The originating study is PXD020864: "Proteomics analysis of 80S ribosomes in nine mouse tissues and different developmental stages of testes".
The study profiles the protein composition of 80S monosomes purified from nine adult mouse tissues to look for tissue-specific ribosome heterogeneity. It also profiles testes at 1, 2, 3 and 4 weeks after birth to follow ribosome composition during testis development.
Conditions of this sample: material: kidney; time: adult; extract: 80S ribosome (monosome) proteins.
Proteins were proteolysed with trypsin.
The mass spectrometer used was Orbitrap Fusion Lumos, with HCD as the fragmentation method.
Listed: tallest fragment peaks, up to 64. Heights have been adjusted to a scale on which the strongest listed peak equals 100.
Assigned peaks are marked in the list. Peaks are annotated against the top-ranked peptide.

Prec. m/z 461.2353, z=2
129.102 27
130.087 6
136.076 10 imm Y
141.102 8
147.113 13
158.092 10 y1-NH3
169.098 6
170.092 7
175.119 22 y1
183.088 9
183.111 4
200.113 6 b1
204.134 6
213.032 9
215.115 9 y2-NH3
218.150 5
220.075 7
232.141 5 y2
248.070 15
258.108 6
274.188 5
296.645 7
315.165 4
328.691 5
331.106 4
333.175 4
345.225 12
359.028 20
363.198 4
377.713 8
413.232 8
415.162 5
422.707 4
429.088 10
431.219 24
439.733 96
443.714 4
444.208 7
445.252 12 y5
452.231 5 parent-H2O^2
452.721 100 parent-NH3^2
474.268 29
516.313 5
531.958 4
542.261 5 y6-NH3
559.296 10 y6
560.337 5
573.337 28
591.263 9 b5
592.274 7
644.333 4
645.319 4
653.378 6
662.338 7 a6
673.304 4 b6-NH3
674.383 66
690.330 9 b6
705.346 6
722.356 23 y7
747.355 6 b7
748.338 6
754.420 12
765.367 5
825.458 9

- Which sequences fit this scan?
  [Carbamyl]-RYNGGVGR (prob. 85%)

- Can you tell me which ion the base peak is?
  For m/z 452.721, the assignment is parent-NH3^2: the whole peptide after loss of ammonia.